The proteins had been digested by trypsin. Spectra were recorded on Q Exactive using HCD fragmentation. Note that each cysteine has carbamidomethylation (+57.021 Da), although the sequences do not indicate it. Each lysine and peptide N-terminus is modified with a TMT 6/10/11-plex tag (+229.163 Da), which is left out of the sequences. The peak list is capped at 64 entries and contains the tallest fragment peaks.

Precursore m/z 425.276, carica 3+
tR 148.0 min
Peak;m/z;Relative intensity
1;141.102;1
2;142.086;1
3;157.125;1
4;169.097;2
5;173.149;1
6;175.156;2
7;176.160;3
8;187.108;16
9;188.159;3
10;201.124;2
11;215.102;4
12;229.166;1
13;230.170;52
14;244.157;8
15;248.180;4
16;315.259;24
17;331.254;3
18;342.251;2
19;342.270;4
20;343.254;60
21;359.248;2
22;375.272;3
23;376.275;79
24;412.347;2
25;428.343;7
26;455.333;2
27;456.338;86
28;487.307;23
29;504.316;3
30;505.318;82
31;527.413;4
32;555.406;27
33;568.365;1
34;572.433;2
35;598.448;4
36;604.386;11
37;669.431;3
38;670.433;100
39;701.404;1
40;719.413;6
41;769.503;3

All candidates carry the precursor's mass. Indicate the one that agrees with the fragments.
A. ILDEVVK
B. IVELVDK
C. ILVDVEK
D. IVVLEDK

Chosen: C (ILVDVEK). Ion types: b and y; matched: 3 for A, 2 for B, 9 for C and 2 for D.

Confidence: 99%
Annotation: int VD-28 at 187.108, int VD at 215.102, intact tag at 230.170, y2-18^2 at 244.157, a1 at 315.259, b1 at 343.254, y1-17 at 359.248, y1 at 376.275, a2 at 428.343, b2 at 456.338, y2-18 at 487.307, y2 at 505.318, a3 at 527.413, b3 at 555.406, y3 at 604.386, b4 at 670.433, y4-18 at 701.404, y4 at 719.413, b5 at 769.503